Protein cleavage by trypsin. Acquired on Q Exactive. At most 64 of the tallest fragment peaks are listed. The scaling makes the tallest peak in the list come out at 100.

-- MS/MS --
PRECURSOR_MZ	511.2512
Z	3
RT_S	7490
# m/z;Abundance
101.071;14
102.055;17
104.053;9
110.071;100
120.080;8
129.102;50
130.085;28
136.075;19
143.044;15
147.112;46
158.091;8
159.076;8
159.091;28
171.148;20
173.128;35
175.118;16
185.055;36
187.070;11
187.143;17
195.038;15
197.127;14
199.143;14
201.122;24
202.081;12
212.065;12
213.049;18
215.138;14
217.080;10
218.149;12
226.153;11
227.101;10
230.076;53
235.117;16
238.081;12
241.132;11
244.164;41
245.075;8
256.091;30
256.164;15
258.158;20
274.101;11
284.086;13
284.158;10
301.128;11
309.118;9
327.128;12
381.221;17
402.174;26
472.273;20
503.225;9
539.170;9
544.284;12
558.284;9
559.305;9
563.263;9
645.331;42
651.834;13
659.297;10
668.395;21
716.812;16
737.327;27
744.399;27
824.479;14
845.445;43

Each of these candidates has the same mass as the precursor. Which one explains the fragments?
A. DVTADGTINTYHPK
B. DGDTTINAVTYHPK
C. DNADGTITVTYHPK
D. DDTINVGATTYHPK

C (DNADGTITVTYHPK).

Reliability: high, 99%
Annotated peaks: {"y(1)": 147.112, "y(2)": 244.164, "y(3)": 381.221, "y(4)": 544.284, "y(5)": 645.331, "y(6)": 744.399, "y(7)": 845.445, "y(12)^2": 651.834, "b(2)": 230.076, "y(1)-18": 129.102, "y(1)-17": 130.085, "y(2)-18": 226.153, "b(2)-18": 212.065, "b(2)-17": 213.049, "b(3)-17": 284.086, "a(2)": 202.081, "DGT-18 internal": 256.091, "DGT internal": 274.101, "TYH internal": 402.174, "imm H": 110.071, "imm Y": 136.075}
Probable co-eluting peptide: VVGVPVPEVK, 2+, precursor 511.82. Ions: b(2) 199.143, b(3) 256.164, y(4) 472.273, y(6) 668.395, y(8) 824.479